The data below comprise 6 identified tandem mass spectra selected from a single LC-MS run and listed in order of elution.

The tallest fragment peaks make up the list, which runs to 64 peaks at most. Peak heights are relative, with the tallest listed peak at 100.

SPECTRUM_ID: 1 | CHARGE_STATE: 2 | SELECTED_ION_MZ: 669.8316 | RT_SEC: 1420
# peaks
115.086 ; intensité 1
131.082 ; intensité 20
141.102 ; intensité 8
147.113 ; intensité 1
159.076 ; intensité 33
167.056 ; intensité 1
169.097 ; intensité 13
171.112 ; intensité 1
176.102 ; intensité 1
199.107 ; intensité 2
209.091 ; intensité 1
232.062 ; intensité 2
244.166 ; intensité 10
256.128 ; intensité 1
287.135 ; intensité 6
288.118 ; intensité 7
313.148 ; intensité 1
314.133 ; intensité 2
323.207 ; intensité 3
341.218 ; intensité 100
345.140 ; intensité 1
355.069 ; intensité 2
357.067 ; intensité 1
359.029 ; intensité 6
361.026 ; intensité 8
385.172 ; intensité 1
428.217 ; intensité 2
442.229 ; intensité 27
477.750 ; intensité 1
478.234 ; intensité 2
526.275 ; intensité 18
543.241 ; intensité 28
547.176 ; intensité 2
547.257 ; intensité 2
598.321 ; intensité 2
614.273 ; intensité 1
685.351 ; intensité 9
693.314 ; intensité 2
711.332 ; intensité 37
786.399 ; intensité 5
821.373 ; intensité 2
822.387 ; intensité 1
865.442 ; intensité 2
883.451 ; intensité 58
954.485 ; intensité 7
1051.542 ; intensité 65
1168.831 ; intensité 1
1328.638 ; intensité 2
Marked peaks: y1 +K = 147.11; y2 +P = 244.17; y3 +P = 341.22; y6 +AAD = 598.32; y7 +S = 685.35; y8 +T = 786.40; y9 +P = 883.45; y9++ = 442.23; y10 +A = 954.49; y10++ = 477.75; y11 +P = 1051.54; y11++ = 526.28; b2 +SA = 159.08; b3 +Q[Deamidated] = 288.12; b4 +P = 385.17; y3-H2O = 323.21; y9-H2O = 865.44; a2 = 131.08; int PA-CO = 141.10; int PA = 169.10; int PT-CO = 171.11; int PT = 199.11; int SAAD = 345.14; int PTSAA = 428.22; int PTSAAD = 543.24
What it could be:
1. SAQ[Deamidated]PAPTSAADPPK | very high
PTMs: deamidation on Q3
Matched intensity: 83%
Source protein: Vacuolar protein sorting-associated protein 37D (VPS37D, Q86XT2)
Measured neutral mass: 1337.649 Da

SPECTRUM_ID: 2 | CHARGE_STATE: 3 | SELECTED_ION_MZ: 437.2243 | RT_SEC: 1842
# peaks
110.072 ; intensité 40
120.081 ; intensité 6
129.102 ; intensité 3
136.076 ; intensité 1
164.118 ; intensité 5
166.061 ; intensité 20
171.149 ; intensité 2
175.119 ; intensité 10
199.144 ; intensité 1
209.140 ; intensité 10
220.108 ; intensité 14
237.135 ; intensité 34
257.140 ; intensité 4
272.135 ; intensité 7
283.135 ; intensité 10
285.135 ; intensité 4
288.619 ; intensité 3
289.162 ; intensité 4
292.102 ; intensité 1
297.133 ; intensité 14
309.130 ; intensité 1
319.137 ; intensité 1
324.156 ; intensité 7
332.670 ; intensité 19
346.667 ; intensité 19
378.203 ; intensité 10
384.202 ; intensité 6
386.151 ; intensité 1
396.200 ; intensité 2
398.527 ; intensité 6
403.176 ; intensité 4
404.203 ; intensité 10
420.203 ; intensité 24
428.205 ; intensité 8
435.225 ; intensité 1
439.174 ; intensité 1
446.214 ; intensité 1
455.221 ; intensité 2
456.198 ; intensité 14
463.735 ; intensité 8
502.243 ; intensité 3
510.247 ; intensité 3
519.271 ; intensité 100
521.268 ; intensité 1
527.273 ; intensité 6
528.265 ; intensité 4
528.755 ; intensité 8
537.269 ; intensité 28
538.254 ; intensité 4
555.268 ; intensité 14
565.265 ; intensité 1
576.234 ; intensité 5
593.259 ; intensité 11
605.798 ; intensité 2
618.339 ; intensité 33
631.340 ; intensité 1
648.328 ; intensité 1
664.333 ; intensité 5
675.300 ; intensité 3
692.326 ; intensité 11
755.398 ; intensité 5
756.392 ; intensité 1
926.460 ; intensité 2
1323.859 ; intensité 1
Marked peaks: y1 +R = 175.12; y2 +N = 289.16; y3 +M = 420.20; y4 +V = 519.27; y5 +V = 618.34; y6 +H = 755.40; y6++ = 378.20; y7++ +N = 435.23; y8 +G = 926.46; y8++ = 463.74; y9++ +F = 537.27; y10++ +H = 605.80; y10+++ = 404.20; b2 +VH = 237.14; b3 +F = 384.20; b5 +GN = 555.27; b6 +H = 692.33; b6++ = 346.67; b7++ +V = 396.20; y2-NH3 = 272.14; y3-NH3 = 403.18; y4-NH3 = 502.24; y8-NH3++ = 455.22; y9-NH3++ = 528.76; b6-NH3 = 675.30; a2 = 209.14; a5 = 527.27; a6 = 664.33; int VV-CO = 171.15; int VV = 199.14; int HF-CO = 257.14; int HF = 285.14; int GNH = 309.13; int HFGN = 456.20; immonium H = 110.07; immonium F = 120.08
What it could be:
1. VHFGNHVVMNR | very high
PTMs: none
Matched intensity: 74%
Source protein: Galactoside-binding soluble lectin 13 (LGALS13, Q9UHV8)
Measured neutral mass: 1308.651 Da

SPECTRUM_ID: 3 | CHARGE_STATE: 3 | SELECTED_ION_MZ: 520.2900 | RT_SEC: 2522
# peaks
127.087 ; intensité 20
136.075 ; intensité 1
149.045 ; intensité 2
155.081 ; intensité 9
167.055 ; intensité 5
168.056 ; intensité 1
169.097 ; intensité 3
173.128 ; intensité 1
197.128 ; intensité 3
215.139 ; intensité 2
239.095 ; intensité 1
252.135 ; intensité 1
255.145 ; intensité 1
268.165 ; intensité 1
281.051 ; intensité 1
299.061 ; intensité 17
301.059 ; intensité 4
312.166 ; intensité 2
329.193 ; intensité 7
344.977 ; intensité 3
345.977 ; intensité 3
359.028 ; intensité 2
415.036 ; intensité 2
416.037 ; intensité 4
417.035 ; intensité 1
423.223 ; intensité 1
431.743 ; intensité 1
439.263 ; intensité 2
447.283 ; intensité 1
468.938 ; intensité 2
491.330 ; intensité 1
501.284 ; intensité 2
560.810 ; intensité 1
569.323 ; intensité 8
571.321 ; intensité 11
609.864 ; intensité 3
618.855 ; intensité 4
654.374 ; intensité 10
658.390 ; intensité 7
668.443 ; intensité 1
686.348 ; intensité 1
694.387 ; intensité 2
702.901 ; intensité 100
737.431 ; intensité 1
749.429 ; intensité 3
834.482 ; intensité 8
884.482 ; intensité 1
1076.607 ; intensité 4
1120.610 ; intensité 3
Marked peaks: y8 = 884.48; y10++ +PR = 569.32; y11++ +V = 618.86; y12++ +A = 654.37; y13++ +P = 702.90; y13+++ = 468.94; b2 +GP = 155.08; b3 +P = 252.14; y10-NH3 = 1120.61; y10-NH3++ = 560.81; y13-NH3++ = 694.39; b6-H2O = 501.28; b7-H2O++ = 329.19; a2 = 127.09; int PA = 169.10; int VP = 197.13; int PAV = 268.17; int PPLD = 423.22
What it could be:
1. GPPAVPRSLPPLDSR | high
PTMs: none
Matched intensity: 64%
Source protein: Vacuolar protein sorting-associated protein 37D (VPS37D, Q86XT2)
Measured neutral mass: 1557.848 Da

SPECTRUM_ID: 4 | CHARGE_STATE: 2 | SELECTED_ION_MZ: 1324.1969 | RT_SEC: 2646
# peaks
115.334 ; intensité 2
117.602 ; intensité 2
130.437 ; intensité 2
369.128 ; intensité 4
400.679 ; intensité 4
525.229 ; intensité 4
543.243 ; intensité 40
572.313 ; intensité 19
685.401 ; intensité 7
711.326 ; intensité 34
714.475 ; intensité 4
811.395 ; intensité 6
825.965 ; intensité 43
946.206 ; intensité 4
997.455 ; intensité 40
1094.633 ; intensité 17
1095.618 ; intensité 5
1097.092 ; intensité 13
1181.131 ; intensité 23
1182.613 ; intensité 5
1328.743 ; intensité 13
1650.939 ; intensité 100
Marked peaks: y6 = 572.31; y7 +L = 685.40; y12 = 1094.63; y14 +SF = 1328.74; y17 +PPK = 1650.94; y17++ = 825.97; y23++ = 1097.09; y25++ +PA = 1181.13; b9 = 811.40; b11 +AD = 997.46; int PTSAAD = 543.24
What it could be:
1. SAQPAPTSAADPPKSFPAAAVLPTGAAR | high
PTMs: none
Matched intensity: 82%
Source protein: Vacuolar protein sorting-associated protein 37D (VPS37D, Q86XT2)
Measured neutral mass: 2646.379 Da

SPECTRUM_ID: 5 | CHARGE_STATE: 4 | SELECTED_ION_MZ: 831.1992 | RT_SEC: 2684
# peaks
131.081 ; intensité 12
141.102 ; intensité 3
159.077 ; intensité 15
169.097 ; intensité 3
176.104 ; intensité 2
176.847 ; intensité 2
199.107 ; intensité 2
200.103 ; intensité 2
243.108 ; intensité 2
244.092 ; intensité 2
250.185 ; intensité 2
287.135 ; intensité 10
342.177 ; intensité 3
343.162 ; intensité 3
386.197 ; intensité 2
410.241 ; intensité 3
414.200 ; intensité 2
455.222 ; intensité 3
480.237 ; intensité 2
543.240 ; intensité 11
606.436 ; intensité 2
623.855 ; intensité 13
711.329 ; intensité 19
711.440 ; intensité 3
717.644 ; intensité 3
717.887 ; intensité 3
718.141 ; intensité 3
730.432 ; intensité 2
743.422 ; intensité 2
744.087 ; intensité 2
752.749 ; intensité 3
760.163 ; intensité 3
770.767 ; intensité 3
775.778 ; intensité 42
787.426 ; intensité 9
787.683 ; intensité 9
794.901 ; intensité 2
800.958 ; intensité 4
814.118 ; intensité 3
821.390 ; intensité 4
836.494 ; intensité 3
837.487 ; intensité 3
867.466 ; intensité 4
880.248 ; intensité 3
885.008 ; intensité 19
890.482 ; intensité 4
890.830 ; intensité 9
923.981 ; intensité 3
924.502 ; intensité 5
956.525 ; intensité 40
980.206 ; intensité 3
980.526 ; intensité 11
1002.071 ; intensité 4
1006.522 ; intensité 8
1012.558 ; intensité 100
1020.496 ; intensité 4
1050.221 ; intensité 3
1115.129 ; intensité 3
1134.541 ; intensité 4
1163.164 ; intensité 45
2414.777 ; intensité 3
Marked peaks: y13++ = 623.86; y17++ = 800.96; y18++ +A = 836.49; y19++ +P = 885.01; y21++ +SF = 1002.07; y23+++ +PK = 743.42; y24++ +P = 1163.16; y24+++ = 775.78; y25+++ +D = 814.12; y28+++ +SAA = 890.48; y30+++ +PT = 956.53; y31+++ +A = 980.21; y32+++ +P = 1012.56; b2 +SA = 159.08; b3 +Q = 287.14; b5 +PA = 455.22; a2 = 131.08; int PA-CO = 141.10; int PA = 169.10; int PT = 199.11; int AQ = 200.10; int PPKS = 410.24; int PTSAAD = 543.24
What it could be:
1. SAQPAPTSAADPPKSFPAAAVLPTGAARGPPAVPR | high
PTMs: none
Matched intensity: 69%
Source protein: Vacuolar protein sorting-associated protein 37D (VPS37D, Q86XT2)
Measured neutral mass: 3320.768 Da

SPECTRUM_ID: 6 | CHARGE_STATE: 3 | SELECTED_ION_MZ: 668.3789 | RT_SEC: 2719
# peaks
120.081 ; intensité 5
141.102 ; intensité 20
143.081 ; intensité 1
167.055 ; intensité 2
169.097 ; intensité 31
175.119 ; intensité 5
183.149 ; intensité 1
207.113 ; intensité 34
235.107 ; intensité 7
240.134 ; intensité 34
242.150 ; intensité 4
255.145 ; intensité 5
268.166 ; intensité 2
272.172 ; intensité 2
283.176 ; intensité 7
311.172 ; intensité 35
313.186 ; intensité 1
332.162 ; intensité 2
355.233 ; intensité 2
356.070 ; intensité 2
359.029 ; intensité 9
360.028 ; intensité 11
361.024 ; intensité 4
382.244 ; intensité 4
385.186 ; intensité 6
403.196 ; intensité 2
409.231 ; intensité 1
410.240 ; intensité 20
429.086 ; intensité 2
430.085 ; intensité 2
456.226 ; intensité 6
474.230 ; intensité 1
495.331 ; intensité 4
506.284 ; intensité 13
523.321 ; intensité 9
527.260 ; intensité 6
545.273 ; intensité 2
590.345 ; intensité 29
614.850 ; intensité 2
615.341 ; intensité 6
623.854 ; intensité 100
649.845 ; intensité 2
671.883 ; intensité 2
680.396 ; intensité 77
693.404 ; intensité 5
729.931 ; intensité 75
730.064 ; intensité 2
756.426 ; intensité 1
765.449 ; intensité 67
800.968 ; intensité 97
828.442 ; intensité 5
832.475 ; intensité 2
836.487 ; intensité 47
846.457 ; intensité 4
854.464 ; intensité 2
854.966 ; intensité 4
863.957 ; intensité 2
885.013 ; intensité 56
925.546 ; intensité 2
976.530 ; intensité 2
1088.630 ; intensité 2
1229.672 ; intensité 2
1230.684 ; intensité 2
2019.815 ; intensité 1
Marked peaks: y1 +R = 175.12; y2 +P = 272.17; y7 = 693.40; y13++ = 623.85; y14++ +L = 680.40; y15++ +V = 729.93; y16++ +A = 765.45; y17++ +A = 800.97; y18++ +A = 836.49; y19++ +P = 885.01; y19+++ = 590.35; b2 +SF = 235.11; b3 +P = 332.16; b4 +A = 403.20; b5 +A = 474.23; b6 +A = 545.27; y2-NH3 = 255.15; y8-NH3 = 832.48; y13-NH3 = 1229.67; y13-H2O++ = 614.85; y13-NH3++ = 615.34; y14-NH3++ = 671.88; b4-H2O = 385.19; b5-H2O = 456.23; b6-H2O = 527.26; a2 = 207.11; int PA-CO = 141.10; int AA = 143.08; int PA = 169.10; int PAA = 240.13; int AAV = 242.15; int PAV = 268.17; int PAAA = 311.17; int AAAV = 313.19; int AAVL = 355.23; int PAAAV = 410.24; int PAAAVL = 523.32; immonium F = 120.08; y13-NH3 M+1 = 1230.68
What it could be:
1. SFPAAAVLPTGAARGPPAVPR | very high
PTMs: none
Matched intensity: 90%
Source protein: Vacuolar protein sorting-associated protein 37D (VPS37D, Q86XT2)
Measured neutral mass: 2002.115 Da

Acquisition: Species: Homo sapiens. The digestion used trypsin. Fragmentation = HCD.